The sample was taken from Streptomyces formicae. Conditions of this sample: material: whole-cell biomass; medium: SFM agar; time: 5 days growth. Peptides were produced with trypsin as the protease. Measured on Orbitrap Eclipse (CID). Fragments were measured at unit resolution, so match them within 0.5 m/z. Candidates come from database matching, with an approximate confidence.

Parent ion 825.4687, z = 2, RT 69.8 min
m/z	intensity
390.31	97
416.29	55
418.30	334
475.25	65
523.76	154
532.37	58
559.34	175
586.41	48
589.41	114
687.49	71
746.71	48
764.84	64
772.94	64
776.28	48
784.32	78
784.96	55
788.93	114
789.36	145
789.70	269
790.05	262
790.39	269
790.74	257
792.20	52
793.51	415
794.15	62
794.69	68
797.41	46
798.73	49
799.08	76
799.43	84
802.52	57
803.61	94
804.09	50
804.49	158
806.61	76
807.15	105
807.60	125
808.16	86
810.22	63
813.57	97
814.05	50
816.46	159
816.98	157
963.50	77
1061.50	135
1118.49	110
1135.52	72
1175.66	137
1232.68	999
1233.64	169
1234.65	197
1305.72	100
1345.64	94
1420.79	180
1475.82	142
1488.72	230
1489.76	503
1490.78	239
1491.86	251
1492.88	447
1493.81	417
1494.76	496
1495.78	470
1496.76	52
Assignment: (tmtpro)-LGGGPYNTAVALGR - very strong, 99%
Modified residues: a TMTpro tag on the N-terminus
Formula: C67[13C]7H121N19[15N]2O21
Calculated mass: 1648.9221 Da
Bond coverage: 10 of 13
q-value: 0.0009
Measured neutral mass: 1648.923 Da
Assignments: a(1) (390.31); y(4) (416.29); b(1) (418.30); b(2) (475.25); b(3) (532.37); y(6) (586.41); b(4) (589.41); y(7) (687.49); y(8)-NH3 (784.32); prec-H2O++ (816.46); b(7) (963.50); y(10) (1061.50); y(11) (1118.49); b(9) (1135.52); y(12) (1175.66); y(13) (1232.68); y(13) 13C (1233.64); b(10) (1234.65); b(11) (1305.72); b(13) (1475.82)